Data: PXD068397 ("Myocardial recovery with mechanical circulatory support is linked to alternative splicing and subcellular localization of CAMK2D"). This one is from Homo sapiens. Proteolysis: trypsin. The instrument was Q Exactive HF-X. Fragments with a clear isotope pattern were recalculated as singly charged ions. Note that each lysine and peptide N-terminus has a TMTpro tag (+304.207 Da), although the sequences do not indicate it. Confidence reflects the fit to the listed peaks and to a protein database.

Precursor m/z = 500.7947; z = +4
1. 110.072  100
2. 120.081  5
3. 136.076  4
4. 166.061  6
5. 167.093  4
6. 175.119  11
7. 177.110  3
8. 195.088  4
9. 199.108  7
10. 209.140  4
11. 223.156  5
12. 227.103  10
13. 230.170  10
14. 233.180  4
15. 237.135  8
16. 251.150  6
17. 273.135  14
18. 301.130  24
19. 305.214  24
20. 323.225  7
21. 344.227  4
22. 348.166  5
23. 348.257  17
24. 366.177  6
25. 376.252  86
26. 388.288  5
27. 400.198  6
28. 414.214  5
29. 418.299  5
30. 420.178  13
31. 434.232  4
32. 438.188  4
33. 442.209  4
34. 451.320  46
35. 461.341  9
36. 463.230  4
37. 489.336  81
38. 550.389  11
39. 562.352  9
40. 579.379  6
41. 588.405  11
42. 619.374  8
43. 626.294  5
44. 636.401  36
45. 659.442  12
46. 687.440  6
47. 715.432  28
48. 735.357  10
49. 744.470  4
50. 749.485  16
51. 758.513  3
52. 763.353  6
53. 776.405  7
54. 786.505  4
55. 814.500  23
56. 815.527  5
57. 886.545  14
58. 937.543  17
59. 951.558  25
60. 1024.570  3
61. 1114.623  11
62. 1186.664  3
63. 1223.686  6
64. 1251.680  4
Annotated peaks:
| m/z | ion |
|---|---|
| 451.320 | y1 +K |
| 579.379 | y2 +Q |
| 636.401 | y3 +G |
| 749.485 | y4 +L |
| 886.545 | y5 +H |
| 1186.664 | y7 +HY |
| 376.252 | b1 +A |
| 489.336 | b2 +L |
| 715.432 | b4 +PE |
| 814.500 | b5 +V |
| 951.558 | b6 +H |
| 1114.623 | b7 +Y |
| 1251.680 | b8 +H |
| 562.352 | y2-NH3 |
| 619.374 | y3-NH3 |
| 348.257 | a1 |
| 461.341 | a2 |
| 687.440 | a4 |
| 786.505 | a5 |
| 1223.686 | a8 |
| 199.108 | int PE-CO |
| 209.140 | int VH-CO |
| 223.156 | int HL-CO |
| 227.103 | int PE |
| 237.135 | int VH |
| 251.150 | int HL |
| 273.135 | int HY-CO |
| 301.130 | int HY |
| 348.166 | int EVH-H2O |
| 366.177 | int EVH |
| 400.198 | int VHY |
| 414.214 | int YHL |
| 438.188 | int HYH |
| 463.230 | int PEVH |
| 626.294 | int PEVHY |
| 763.353 | int PEVHYH |
| 110.072 | Imm-H |
| 136.076 | Imm-Y |
| 305.214 | whole tag |
Possible sequences:
1) ALPEVHYHLGQK 99%
Modifications: only the fixed ones | Monoisotopic mass: 1999.1500 Da | Cleavages seen: 10 of 11 | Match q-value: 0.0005 | From protein: Galactose-1-phosphate uridylyltransferase (GALT, P07902) | Neutral mass: 1999.150 Da | Order not fixed by the main ion series: P3-E4